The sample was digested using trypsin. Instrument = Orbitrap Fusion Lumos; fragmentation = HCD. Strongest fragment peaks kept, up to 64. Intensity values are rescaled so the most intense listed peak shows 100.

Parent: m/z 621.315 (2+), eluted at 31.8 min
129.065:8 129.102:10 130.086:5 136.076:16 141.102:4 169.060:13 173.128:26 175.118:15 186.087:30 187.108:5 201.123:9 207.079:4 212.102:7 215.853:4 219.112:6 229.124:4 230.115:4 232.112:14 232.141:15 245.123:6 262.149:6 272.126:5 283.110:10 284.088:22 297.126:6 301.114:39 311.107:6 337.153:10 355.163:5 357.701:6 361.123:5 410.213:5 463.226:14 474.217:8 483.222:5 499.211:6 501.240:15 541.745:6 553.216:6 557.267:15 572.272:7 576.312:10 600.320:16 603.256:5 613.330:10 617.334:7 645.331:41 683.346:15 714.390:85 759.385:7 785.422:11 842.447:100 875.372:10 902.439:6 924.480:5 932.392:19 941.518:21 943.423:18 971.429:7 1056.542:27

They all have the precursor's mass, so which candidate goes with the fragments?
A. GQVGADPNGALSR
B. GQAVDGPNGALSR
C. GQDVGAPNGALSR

Candidate C.

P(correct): 99%
Fragment annotation: 842.447 (y9), 714.390 (y7), 301.114 (b3), 186.087 (b2), 1056.542 (y11), 173.128 (internal-LS-CO), 284.088 (b3-NH3), 941.518 (y10), 600.320 (y6-NH3), 175.118 (y1), 169.060 (b2-NH3), 785.422 (y8), 201.123 (internal-LS), 129.065 (internal-GA), 617.334 (y6), 212.102 (internal-PN), 262.149 (y2), 245.123 (y2-NH3), 357.701 (y7++), 272.126 (internal-DVG), 924.480 (y10-NH3)